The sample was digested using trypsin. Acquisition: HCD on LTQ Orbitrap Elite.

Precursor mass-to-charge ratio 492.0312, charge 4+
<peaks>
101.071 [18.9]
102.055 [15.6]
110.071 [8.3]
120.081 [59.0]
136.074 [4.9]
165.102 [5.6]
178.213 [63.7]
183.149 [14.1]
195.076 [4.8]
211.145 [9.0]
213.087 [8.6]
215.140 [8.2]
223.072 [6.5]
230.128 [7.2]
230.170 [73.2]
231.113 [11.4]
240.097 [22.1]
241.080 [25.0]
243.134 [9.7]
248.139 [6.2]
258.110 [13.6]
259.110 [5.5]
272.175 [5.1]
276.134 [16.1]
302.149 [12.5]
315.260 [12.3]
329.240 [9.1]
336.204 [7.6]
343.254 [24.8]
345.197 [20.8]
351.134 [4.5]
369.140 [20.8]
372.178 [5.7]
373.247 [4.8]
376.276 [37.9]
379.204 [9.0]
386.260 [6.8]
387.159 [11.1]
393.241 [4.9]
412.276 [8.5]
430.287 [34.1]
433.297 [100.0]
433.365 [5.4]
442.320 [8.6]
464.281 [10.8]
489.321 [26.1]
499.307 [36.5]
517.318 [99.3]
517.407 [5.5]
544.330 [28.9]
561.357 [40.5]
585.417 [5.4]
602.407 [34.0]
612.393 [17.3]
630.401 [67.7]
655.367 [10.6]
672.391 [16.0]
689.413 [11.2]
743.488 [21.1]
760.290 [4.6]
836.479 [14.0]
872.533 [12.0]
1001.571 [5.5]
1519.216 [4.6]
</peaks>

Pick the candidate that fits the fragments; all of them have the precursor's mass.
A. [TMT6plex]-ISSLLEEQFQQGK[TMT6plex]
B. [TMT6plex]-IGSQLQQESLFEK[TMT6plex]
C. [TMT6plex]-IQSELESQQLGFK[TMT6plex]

A, that is, [TMT6plex]-ISSLLEEQFQQGK[TMT6plex]. The counts of b and y ions that match are 12 for A, 2 for B and 2 for C.

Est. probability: 99%
Explained peaks: imm(Q) (101.071) | imm(E) (102.055) | imm(F) (120.081) | int(LE-CO) (215.140) | tag ion (230.170) | int(EQ-H2O) (240.097) | int(LE) (243.134) | int(QF-CO) (248.139) | int(EQ) (258.110) | int(QF) (276.134) | a1 (315.260) | b1 (343.254) | int(LEE) (372.178) | y1 (376.276) | b2-H2O (412.276) | b2 (430.287) | y2 (433.297) | a3 (489.321) | b3-H2O (499.307) | b3 (517.318) | y3-NH3 (544.330) | y3 (561.357) | a4 (602.407) | b4-H2O (612.393) | b4 (630.401) | y4-NH3 (672.391) | y4 (689.413) | b5 (743.488) | y5 (836.479) | b6 (872.533) | b7 (1001.571)